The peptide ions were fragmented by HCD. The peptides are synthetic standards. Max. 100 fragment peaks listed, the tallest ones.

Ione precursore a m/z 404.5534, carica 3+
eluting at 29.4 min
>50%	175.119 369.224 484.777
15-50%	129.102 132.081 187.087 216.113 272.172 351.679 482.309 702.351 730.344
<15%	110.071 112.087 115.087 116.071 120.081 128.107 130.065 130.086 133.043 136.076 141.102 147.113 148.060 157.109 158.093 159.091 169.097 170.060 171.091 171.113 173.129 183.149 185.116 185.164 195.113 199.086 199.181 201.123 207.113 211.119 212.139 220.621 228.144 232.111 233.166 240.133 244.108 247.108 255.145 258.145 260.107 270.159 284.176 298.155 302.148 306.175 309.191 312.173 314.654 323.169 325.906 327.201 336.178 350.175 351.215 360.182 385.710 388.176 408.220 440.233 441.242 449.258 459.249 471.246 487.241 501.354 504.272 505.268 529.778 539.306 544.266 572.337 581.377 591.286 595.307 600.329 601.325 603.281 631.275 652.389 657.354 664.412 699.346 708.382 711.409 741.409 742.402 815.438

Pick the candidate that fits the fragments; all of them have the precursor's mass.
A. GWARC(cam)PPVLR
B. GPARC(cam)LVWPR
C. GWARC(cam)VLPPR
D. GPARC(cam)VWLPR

Result: C, GWARC(cam)VLPPR.

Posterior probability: 99%
Assigned peaks:
112.087 → immonium R-NH3
133.043 → immonium C(cam)
157.109 → y1-H2O
158.093 → y1-NH3
159.091 → immonium W
175.119 → y1
185.116 → y3²⁺
195.113 → int(PP)
216.113 → a2
228.144 → int(AR)
232.111 → int(C(cam)V-CO)
244.108 → b2
255.145 → y2-NH3
260.107 → int(C(cam)V)
272.172 → y2
351.215 → y3-H2O
369.224 → y3
388.176 → int(ARC(cam))
449.258 → y7²⁺
471.246 → b4
482.309 → y4
484.777 → y8²⁺
487.241 → int(ARC(cam)V)
581.377 → y5
603.281 → a5
631.275 → b5
702.351 → a6
730.344 → b6
741.409 → y6